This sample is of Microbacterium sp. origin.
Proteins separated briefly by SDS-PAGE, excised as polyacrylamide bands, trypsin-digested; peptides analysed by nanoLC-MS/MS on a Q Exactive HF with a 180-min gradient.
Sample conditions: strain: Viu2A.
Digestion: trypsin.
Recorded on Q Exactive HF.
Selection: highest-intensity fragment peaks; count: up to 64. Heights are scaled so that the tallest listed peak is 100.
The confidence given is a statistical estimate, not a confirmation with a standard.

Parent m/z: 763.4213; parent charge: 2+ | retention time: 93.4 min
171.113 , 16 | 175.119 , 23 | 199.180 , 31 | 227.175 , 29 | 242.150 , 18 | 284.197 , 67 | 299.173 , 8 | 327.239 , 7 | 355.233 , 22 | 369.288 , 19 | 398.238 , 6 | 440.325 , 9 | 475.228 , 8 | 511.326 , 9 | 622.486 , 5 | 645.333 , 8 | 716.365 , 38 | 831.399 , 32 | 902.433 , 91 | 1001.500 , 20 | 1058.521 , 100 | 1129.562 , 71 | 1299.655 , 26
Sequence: LLGLAGVADAAVNADR, confident
PTMs: none
Elemental formula: C65H112N20O22
Monoisotopic mass: 1524.8260 Da
Precursor mass error: +1.3 ppm
Order not shown by the fragments: A11-V12, N13-D15
Peak labels: {"175.119": "y1", "475.228": "y4", "645.333": "y6", "716.365": "y7", "831.399": "y8", "902.433": "y9", "1001.500": "y10", "1058.521": "y11", "1129.562": "y12", "1299.655": "y14", "227.175": "b2", "284.197": "b3", "199.180": "a2", "171.113": "internal LG", "242.150": "internal GLA", "299.173": "internal GLAG", "355.233": "internal LGLA"}